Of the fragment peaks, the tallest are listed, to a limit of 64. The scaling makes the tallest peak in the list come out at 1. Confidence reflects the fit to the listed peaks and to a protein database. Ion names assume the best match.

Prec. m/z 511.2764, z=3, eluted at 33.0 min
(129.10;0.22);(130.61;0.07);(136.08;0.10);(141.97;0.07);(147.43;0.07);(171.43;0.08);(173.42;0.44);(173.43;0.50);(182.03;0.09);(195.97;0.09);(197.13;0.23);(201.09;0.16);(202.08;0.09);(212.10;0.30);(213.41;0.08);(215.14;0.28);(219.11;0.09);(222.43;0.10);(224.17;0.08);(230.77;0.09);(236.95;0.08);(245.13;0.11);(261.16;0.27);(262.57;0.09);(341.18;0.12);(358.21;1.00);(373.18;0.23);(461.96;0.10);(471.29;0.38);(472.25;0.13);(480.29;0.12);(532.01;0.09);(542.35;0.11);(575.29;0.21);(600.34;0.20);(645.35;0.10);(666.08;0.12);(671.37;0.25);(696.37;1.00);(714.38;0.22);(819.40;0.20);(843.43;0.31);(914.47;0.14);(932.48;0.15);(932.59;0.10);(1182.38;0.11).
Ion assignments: 129.10 y1-H2O, 201.09 internal-AE, 212.10 internal-PN, 215.14 a2, 219.11 internal-FA, 261.16 y2, 341.18 y3-NH3, 358.21 y3, 373.18 internal-RTD, 471.29 y4, 472.25 internal-VRTD, 480.29 b4-H2O, 600.34 y5, 645.35 y11²⁺, 671.37 y6, 696.37 b6-H2O, 714.38 b6, 843.43 b7-H2O, 914.47 b8-H2O, 932.48 b8
Top hit: EIVRTDFAELPNK - near certain
Monoisotopic mass: 1530.8042 Da
Cleavages seen: 7 of 12
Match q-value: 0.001
From protein: Alpha-1,4 glucan phosphorylase (pygma, A0A1S3L2W8)
Protein positions: 321-333
Species: Salmo salar

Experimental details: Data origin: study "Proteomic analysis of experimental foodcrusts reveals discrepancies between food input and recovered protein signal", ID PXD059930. For digestion, trypsin was used. How were the spectra acquired? On Orbitrap Fusion, using HCD.